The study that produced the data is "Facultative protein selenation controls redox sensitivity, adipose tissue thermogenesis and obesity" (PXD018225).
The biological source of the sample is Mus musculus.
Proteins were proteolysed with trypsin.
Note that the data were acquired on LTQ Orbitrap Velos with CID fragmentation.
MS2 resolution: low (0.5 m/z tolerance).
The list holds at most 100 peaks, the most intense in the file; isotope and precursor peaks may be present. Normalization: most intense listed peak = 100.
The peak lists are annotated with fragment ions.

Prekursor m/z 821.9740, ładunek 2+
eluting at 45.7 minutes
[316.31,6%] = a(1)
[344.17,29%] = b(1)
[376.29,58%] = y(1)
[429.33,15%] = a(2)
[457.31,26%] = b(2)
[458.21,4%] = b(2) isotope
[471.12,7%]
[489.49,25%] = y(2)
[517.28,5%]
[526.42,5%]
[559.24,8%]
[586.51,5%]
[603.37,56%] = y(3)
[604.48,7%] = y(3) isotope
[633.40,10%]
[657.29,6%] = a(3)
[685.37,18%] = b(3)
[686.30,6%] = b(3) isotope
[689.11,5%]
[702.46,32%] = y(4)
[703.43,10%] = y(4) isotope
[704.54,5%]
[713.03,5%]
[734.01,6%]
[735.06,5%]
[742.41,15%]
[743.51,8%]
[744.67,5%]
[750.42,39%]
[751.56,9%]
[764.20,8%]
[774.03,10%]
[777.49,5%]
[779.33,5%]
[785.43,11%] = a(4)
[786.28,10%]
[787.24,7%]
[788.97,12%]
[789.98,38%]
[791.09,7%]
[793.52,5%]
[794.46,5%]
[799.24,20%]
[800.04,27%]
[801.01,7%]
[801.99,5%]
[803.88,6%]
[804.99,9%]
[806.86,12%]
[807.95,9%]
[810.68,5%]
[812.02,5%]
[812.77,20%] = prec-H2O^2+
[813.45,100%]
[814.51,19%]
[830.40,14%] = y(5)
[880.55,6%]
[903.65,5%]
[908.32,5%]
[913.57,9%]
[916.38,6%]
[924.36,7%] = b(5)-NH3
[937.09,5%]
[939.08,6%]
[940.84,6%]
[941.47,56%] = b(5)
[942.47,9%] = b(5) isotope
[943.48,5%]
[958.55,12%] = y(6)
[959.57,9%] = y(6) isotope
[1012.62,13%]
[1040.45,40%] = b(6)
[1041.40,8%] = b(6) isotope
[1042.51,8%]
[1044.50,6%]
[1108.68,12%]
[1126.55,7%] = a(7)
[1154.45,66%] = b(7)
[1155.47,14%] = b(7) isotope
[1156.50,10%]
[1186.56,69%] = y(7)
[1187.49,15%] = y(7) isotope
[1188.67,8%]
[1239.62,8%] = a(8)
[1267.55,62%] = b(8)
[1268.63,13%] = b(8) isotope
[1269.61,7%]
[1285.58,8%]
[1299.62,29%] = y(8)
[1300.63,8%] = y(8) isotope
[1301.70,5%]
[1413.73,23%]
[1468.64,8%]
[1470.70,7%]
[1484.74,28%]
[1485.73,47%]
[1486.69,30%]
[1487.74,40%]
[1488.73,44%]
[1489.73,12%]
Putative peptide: (+229.16)-NIC(+125.05)QQVNIK(+229.16) - high, 99%
Mods: a TMT 6/10/11-plex tag on the N-terminus, N-ethylmaleimide on C3 and a TMT 6/10/11-plex tag on K9 | Molecular formula: C66[13C]8H125N17[15N]2O20S | Monoisotopic mass: 1641.9278 Da | Explained intensity: 48% | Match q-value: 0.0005 | Protein: Eukaryotic translation initiation factor 3 subunit A (Eif3a, P23116) | Protein's organism: Mus musculus | Order not fixed by the main ion series: none